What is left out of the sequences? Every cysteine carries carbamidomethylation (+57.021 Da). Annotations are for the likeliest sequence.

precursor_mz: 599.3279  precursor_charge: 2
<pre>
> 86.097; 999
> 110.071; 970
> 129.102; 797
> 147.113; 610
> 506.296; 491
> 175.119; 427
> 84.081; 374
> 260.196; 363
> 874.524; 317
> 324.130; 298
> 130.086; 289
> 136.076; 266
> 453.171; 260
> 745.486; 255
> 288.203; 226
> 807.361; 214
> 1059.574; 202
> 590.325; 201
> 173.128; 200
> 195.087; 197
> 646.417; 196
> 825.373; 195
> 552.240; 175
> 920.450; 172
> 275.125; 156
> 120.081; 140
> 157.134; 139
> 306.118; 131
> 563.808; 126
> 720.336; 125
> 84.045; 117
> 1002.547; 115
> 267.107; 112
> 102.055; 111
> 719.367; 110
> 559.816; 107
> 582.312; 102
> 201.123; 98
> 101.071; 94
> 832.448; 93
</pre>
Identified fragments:
147.113	y1
260.196	y2
646.417	y6
745.486	y7
874.524	y8
506.296	y9++
563.808	y10++
324.130	b3
453.171	b4
552.240	b5
825.373	b8
129.102	y1-H2O
130.086	y1-NH3
306.118	b3-H2O
720.336	b7-H2O
807.361	b8-H2O
920.450	b9-H2O
590.325	precursor-H2O++
173.128	internal-SI-CO
201.123	internal-SI
267.107	internal-HE
84.045	E-H2O immonium
84.081	K-NH3 immonium
86.097	L/I immonium
102.055	E immonium
110.071	H immonium
Match: ADHEVSVSILK (firm, 99%)
Molecular formula: C52H88N14O18
Precursor mass error: +1.0 ppm
Backbone bonds with an ion: 8 of 10
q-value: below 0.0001
Neutral mass: 1196.641 Da
Residues whose order the peaks leave open: S6-S8

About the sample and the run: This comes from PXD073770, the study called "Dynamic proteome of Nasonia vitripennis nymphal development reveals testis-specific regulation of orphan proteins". Derived from Nasonia vitripennis. Proteins were cut into peptides with trypsin. The instrument used was Q Exactive HF.